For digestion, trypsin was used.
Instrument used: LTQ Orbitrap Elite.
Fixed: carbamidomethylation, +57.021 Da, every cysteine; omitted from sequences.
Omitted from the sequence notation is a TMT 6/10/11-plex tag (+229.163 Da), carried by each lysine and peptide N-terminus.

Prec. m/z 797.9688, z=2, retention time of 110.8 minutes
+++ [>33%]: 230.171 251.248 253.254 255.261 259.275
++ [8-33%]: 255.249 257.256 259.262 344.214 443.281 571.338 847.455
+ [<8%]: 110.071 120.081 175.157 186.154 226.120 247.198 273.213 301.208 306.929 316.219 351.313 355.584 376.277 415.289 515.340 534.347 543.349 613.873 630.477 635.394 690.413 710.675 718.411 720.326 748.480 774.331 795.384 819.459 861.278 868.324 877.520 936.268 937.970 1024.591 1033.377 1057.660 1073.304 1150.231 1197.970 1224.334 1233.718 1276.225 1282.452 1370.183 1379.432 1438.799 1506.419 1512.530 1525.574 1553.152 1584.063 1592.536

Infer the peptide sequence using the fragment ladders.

The precursor's neutral mass is 1593.923 Da, given m/z 797.9688 and charge 2+.

With water plus a proton (19.018) as the starting point, the y ladder from the C-terminus reads:
y1 376.277: +357.259 = K(+229.16)
y3 534.347: +158.070 = possibly A + S, or G + T
y4 635.394: +101.047 = T
y5 748.480: +113.086 = L/I
y6 877.520: +129.040 = E
y7 1024.591: +147.071 = F
Delta mass, final y ion to intact peptide (MH+): 570.34 = a gap (residues unknown)

The b-ion series, read from the N-terminus, with a start of 1.007 (one proton):
b1 344.214: +343.207 = N with the terminal +229.16
b2 443.281: +99.067 = V
b3 571.338: +128.057 = Q
b4 718.411: +147.073 = F
b5 847.455: +129.044 = E

Reading, N- to C-terminus: NVQFELT<158.070>K (unresolved stretches are given as masses). Read L as L or I.

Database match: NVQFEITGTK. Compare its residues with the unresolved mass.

158.070 Da is GT, whose residues add up to 158.069.
Total: 1593.913 Da calculated, 1593.923 Da from the precursor.

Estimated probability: 99%
Fragment annotation: 120.081 imm F, 230.171 cleaved tag, 316.219 a1, 344.214 b1, 376.277 y1, 415.289 a2, 443.281 b2, 534.347 y3, 543.349 a3, 571.338 b3, 635.394 y4, 690.413 a4, 718.411 b4, 748.480 y5, 819.459 a5, 847.455 b5, 877.520 y6, 1024.591 y7, 1233.718 y9-18